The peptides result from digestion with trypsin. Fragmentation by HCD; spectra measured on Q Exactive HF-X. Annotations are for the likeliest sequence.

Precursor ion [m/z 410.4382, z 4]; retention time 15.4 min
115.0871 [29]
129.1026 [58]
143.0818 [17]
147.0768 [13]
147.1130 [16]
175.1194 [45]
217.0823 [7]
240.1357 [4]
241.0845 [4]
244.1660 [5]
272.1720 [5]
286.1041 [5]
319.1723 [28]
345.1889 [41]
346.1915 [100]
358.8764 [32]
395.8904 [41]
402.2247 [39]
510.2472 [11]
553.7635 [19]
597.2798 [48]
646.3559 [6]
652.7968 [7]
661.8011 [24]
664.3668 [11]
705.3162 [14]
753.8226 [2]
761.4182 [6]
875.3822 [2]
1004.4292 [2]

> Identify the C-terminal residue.
Arginine, written R.

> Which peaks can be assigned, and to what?
y1 +R 175.12
y3 +SG 319.17
y9++ 510.25
y10++ +S 553.76
y11++ +S 597.28
y12++ +E 661.80
y13++ +S 705.32
b2 +AA 143.08
y12-H2O++ 652.80
a2 115.09

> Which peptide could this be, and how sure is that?
AASSESSGDREKDSGR, 0.99

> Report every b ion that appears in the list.
b2.

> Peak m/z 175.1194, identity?
m/z 175.1194 is y1: the last residue (R), charge 1+.

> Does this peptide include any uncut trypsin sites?
The sequence shows 2: after R10 and K12.

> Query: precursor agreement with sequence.
Theoretical m/z = 410.4383, thus error = -0.3 ppm.